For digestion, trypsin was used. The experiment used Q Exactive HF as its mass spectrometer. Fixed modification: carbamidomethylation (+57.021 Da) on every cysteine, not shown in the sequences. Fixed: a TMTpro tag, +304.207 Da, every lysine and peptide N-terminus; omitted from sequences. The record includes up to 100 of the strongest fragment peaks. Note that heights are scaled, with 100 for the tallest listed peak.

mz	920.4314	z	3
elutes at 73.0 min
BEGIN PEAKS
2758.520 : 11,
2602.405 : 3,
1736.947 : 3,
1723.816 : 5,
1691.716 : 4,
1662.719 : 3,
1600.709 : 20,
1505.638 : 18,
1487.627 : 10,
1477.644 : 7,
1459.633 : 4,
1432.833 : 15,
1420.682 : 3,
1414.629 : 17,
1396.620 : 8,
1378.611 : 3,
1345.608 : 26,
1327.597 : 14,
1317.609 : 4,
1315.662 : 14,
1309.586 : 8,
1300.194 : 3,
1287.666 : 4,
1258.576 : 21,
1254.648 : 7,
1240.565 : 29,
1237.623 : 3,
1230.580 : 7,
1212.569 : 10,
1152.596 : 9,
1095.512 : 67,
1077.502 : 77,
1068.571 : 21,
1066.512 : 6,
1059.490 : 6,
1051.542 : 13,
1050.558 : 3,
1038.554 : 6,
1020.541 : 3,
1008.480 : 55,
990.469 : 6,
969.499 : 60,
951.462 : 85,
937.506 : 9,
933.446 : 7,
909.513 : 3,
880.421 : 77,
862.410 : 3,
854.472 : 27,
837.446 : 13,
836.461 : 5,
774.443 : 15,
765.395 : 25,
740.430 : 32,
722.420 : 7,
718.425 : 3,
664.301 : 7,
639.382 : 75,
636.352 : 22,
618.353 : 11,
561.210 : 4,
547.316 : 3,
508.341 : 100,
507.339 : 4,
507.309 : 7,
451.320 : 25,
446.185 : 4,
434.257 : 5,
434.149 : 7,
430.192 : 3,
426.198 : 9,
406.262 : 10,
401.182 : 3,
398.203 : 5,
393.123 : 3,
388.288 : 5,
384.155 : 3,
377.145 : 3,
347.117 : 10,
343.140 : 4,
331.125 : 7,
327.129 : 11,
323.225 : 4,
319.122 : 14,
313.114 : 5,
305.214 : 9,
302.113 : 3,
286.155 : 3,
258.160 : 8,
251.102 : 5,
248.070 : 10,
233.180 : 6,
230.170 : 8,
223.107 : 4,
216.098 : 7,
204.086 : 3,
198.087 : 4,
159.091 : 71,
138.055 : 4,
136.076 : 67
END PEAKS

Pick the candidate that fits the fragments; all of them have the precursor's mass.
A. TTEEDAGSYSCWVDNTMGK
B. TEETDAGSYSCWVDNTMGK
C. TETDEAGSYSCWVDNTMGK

A fits best.

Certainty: firm
Identified fragments: 136.08 (immonium Y); 159.09 (immonium W); 198.09 (internal NT-H2O); 216.10 (internal NT); 223.11 (internal SY-CO); 248.07 (internal SC); 251.10 (internal SY); 258.16 (internal WV-CO); 286.16 (internal WV); 305.21 (cleaved tag); 313.11 (internal DNT-H2O); 319.12 (internal CW-CO); 331.13 (internal DNT); 347.12 (internal CW); 401.18 (internal WVD); 406.26 (b1); 430.19 (internal VDNT); 434.15 (internal SCW); 446.19 (internal CWV); 451.32 (y1); 507.31 (b2); 508.34 (y2); 561.21 (internal CWVD); 636.35 (b3); 639.38 (y3); 722.42 (y4-H2O); 740.43 (y4); 765.40 (b4); 836.46 (y5-H2O); 837.45 (y5-NH3); 854.47 (y5); 862.41 (b5-H2O); 880.42 (b5); 933.45 (b6-H2O); 951.46 (b6); 969.50 (y6); 990.47 (b7-H2O); 1008.48 (b7); 1050.56 (y7-H2O); 1051.54 (y7-NH3); 1068.57 (y7); 1077.50 (b8-H2O); 1095.51 (b8); 1230.58 (a9); 1237.62 (y8-NH3); 1240.57 (b9-H2O); 1254.65 (y8); 1258.58 (b9); 1317.61 (a10); 1327.60 (b10-H2O); 1345.61 (b10); 1477.64 (a11); 1487.63 (b11-H2O); 1505.64 (b11); 1691.72 (b12)